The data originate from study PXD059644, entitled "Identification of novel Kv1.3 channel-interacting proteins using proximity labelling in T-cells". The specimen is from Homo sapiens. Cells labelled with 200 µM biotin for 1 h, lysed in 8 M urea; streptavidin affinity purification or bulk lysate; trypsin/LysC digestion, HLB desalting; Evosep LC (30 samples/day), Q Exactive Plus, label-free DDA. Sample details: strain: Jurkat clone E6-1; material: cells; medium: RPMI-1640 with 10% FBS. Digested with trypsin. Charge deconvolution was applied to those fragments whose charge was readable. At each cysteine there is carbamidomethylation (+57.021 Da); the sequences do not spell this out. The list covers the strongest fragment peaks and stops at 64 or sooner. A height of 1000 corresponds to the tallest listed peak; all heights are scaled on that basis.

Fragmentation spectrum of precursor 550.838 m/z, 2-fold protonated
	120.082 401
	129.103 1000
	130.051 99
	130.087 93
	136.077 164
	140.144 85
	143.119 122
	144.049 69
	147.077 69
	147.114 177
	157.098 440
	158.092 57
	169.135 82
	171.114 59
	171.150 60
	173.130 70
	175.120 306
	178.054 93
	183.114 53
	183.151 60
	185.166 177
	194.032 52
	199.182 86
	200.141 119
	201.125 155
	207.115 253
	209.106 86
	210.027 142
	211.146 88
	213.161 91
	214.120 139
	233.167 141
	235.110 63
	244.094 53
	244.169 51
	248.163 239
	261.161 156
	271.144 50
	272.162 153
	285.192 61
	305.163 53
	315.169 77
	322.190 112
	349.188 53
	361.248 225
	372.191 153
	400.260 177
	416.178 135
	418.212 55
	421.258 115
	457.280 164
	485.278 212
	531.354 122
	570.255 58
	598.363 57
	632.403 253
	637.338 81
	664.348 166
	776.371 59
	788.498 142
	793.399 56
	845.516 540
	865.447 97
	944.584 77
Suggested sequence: GVVGGVTGIITK 99%
PTMs: none | Formula: C49H89N13O15 | Bond coverage: 8 of 11 | Organism: Homo sapiens | Precursor neutral mass: 1099.661 Da
Peak annotations:
	120.082 401 (n/a)
	129.103 1000 (a2)
	130.051 99 (n/a)
	130.087 93 (y1-NH3)
	136.077 164 (n/a)
	140.144 85 (n/a)
	143.119 122 (n/a)
	144.049 69 (n/a)
	147.077 69 (n/a)
	147.114 177 (y1)
	157.098 440 (b2)
	158.092 57 (n/a)
	169.135 82 (n/a)
	171.114 59 (n/a)
	171.150 60 (n/a)
	173.130 70 (n/a)
	175.120 306 (n/a)
	178.054 93 (n/a)
	183.114 53 (n/a)
	183.151 60 (n/a)
	185.166 177 (n/a)
	194.032 52 (n/a)
	199.182 86 (n/a)
	200.141 119 (n/a)
	201.125 155 (n/a)
	207.115 253 (n/a)
	209.106 86 (n/a)
	210.027 142 (n/a)
	211.146 88 (n/a)
	213.161 91 (n/a)
	214.120 139 (internal-VGG)
	233.167 141 (n/a)
	235.110 63 (n/a)
	244.094 53 (n/a)
	244.169 51 (n/a)
	248.163 239 (y2)
	261.161 156 (n/a)
	271.144 50 (n/a)
	272.162 153 (internal-TGI)
	285.192 61 (n/a)
	305.163 53 (n/a)
	315.169 77 (internal-GGVT)
	322.190 112 (n/a)
	349.188 53 (n/a)
	361.248 225 (y3)
	372.191 153 (n/a)
	400.260 177 (n/a)
	416.178 135 (n/a)
	418.212 55 (n/a)
	421.258 115 (n/a)
	457.280 164 (n/a)
	485.278 212 (n/a)
	531.354 122 (y5)
	570.255 58 (n/a)
	598.363 57 (n/a)
	632.403 253 (y6)
	637.338 81 (n/a)
	664.348 166 (n/a)
	776.371 59 (n/a)
	788.498 142 (y8)
	793.399 56 (n/a)
	845.516 540 (y9)
	865.447 97 (n/a)
	944.584 77 (y10)